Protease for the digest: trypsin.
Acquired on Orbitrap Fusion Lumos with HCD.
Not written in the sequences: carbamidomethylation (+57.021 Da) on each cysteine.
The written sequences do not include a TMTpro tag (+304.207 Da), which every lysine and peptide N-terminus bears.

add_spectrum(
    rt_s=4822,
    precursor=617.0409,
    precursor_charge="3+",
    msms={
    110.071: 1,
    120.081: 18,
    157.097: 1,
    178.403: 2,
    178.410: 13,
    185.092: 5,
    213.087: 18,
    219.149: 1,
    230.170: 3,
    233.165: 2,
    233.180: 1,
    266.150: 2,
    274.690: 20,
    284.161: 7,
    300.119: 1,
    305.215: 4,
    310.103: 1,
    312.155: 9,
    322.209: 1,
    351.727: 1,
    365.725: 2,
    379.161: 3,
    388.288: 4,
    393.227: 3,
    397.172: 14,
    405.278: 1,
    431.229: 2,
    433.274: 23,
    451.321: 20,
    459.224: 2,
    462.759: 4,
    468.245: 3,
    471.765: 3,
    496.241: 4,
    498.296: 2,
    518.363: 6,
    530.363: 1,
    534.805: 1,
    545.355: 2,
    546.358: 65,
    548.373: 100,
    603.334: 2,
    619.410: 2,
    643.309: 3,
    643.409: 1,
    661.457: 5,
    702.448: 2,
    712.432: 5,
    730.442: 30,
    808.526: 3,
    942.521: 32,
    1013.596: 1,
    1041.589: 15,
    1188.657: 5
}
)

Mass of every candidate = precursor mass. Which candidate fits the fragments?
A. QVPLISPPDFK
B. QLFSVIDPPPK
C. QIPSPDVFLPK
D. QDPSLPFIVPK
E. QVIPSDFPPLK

Answer: C (QIPSPDVFLPK). For the b and y ions, the match counts are 2 for A, 5 for B, 12 for C, 5 for D and 4 for E.

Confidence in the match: almost certain
Assignments:
120.081: immonium F
157.097: int(PS-28)
185.092: int(PS)
213.087: int(PD)
274.690: y2(2+)
300.119: int(SPD)
305.215: tag ion
312.155: int(PDV)
397.172: int(PSPD)
405.278: a1
433.274: b1
451.321: y1
459.224: int(PDVF)
496.241: int(PSPDV)
518.363: a2
530.363: y2-18
546.358: b2
548.373: y2
643.309: int(PSPDVF)
643.409: b3
661.457: y3
702.448: a4
712.432: b4-18
730.442: b4
808.526: y4
942.521: b6
1013.596: a7
1041.589: b7
1188.657: b8